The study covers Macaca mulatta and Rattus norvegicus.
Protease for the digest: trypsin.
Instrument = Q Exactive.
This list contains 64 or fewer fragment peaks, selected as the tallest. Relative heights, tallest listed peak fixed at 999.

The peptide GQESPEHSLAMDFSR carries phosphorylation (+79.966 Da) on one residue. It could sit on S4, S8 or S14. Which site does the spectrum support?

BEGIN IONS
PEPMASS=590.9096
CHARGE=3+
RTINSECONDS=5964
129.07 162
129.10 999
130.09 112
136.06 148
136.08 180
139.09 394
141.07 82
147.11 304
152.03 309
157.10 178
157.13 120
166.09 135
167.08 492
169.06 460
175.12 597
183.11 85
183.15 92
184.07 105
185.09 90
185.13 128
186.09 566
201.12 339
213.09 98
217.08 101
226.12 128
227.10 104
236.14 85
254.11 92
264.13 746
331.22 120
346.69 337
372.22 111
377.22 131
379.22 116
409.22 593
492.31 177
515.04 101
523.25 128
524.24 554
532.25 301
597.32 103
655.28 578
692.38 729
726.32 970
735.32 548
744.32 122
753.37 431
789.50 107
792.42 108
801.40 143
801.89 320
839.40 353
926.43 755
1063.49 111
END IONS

The site turns out to be S4: GQES[+79.9663]PEHSLAMDFSR. Localization to S4 is in line with y9++ at 532.25, y8 at 926.43 and y9 at 1063.49; localization to S8 is not. Looking at y3 at 409.22, y6 at 726.32 and y8 at 926.43, the match is with S4, not with S14.

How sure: confident, 99%
Fragment ions: 169.06 = b2-NH3, 175.12 = y1, 186.09 = b2, 254.11 = y4-NH3++, 409.22 = y3, 523.25 = y9-H2O++, 524.24 = y4, 532.25 = y9++, 655.28 = y5, 726.32 = y6, 744.32 = y13-H3PO4++, 839.40 = y7, 926.43 = y8, 1063.49 = y9